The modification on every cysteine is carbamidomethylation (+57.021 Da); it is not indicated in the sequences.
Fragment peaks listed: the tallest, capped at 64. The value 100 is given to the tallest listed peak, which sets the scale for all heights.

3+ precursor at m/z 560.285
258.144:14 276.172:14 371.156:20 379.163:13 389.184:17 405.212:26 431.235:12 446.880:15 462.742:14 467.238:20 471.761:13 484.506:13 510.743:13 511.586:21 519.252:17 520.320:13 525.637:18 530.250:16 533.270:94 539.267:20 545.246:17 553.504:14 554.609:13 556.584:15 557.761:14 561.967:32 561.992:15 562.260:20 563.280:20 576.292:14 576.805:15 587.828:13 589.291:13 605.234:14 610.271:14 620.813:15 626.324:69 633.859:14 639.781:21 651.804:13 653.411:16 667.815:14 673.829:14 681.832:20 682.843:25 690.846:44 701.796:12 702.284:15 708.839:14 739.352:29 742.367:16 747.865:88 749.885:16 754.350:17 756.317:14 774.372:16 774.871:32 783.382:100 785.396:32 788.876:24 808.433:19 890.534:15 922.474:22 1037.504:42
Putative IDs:
* IANETIDNFKQETR, firm, 99%
Modified residues: none
Calculated monoisotopic mass: 1677.8322 Da
Intensity explained: 46%
Precursor neutral mass: 1677.833 Da
Order taken from the database: T5-I6, F9-K10, T13-R14
Peak labels: 276.172 y2+, 405.212 y3+, 510.743 y8-NH3++, 519.252 y8++, 533.270 y4+, 554.609 precursor-NH3+++, 626.324 y10++, 681.832 y11-H2O++, 690.846 y11++, 739.352 b7-H2O+, 747.865 y12++, 774.372 y13-H2O++, 774.871 y13-NH3++, 783.382 y13++, 808.433 y6+, 922.474 y7+, 1037.504 y8+

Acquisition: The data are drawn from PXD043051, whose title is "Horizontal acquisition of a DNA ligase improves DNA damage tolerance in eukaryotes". The biological source of the sample is Adineta vaga. Sample details: material: whole animal soluble protein extract. Proteins were subjected to digestion with trypsin. Instrument used: timsTOF Pro.